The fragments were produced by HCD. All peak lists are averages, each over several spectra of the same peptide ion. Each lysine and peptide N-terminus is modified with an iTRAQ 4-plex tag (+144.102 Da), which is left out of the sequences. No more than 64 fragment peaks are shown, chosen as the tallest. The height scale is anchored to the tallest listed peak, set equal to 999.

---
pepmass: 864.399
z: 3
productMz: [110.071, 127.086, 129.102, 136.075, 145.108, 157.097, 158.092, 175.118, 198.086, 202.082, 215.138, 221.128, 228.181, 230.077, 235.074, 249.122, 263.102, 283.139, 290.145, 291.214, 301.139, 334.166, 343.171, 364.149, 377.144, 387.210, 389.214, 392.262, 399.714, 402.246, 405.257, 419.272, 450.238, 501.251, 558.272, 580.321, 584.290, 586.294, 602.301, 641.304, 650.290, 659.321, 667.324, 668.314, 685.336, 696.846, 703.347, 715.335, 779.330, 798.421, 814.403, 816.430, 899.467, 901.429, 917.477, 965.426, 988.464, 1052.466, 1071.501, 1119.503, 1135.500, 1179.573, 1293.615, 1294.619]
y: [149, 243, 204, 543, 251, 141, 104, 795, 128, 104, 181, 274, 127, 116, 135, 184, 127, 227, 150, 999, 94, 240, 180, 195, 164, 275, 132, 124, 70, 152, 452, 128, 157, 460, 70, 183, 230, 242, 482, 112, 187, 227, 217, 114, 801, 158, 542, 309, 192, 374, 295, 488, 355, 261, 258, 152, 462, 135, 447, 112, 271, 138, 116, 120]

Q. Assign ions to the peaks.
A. 175.118 (y1 +R) | 290.145 (y2 +D) | 389.214 (y3 +V) | 650.290 (y5 +NM[Oxidation]) | 779.330 (y6 +E) | 965.426 (y8 +SV) | 1052.466 (y9 +S) | 387.210 (b3 +GAN) | 501.251 (b4 +N) | 602.301 (b5 +T) | 703.347 (b6 +T) | 816.430 (b7 +I) | 917.477 (b8 +T) | 1179.573 (b10 +FD) | 1293.615 (b11 +N) | 158.092 (y1-NH3) | 586.294 (y5-CH4SO) | 715.335 (y6-CH4SO) | 814.403 (y7-CH4SO) | 901.429 (y8-CH4SO) | 988.464 (y9-CH4SO) | 1135.500 (y10-CH4SO) | 584.290 (b5-H2O) | 685.336 (b6-H2O) | 798.421 (b7-H2O) | 899.467 (b8-H2O) | 364.149 (internal TFD) | 377.144 (internal FDN) | 145.108 (tag ion) | 1294.619 (b11 M+1)

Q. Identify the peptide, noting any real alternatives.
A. GANNTTITFDNVM[Oxidation]SSVENM[Oxidation]VDR, probability 0.99

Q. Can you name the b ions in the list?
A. b3, b4, b5, b6, b7, b8, b10 and b11.